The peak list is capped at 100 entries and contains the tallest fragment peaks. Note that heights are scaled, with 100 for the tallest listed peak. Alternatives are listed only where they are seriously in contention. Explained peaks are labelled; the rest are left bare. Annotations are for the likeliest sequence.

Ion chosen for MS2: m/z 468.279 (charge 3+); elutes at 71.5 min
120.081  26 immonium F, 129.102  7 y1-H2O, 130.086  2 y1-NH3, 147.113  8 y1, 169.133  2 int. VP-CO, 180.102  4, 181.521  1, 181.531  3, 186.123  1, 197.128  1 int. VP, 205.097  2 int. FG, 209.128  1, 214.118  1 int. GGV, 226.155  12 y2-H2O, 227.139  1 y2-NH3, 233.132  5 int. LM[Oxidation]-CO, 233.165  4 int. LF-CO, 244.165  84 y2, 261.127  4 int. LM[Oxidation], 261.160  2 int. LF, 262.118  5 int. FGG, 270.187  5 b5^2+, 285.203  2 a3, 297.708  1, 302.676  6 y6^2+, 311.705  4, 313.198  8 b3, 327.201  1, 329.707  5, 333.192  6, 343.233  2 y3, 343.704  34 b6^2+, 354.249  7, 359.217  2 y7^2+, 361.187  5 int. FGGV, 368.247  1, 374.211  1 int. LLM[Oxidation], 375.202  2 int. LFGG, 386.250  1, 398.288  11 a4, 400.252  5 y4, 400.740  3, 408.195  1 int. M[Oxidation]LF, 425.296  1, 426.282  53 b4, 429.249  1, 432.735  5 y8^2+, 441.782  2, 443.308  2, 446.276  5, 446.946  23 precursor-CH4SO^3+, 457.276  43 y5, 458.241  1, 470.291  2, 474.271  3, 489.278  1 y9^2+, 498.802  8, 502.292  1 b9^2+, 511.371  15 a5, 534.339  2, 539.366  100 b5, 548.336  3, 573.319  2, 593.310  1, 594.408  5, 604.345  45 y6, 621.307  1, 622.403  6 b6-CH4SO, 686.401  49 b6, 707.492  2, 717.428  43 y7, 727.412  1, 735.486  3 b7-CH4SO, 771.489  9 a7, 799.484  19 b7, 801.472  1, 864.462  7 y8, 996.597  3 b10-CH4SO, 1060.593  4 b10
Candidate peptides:
- RGVLLM[Oxidation]LFGGVPK: 0.99
Molecular formula: C65H111N17O15S; Organism: Homo sapiens; Observed mass: 1401.815 Da; Order not shown by the fragments: R1-V3

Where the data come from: The sample analysed here came from Homo sapiens. Sample details: strain: K562; material: whole cells; treatment: in vivo crosslinking with DSBSO; dose: 2 mM DSBSO; extract: DBCO bead affinity enrichment of crosslinked peptides, size exclusion fractionation; fraction: SEC fraction 10. Enzyme: trypsin. The measurements used Orbitrap Eclipse as the mass spectrometer and HCD for fragmentation.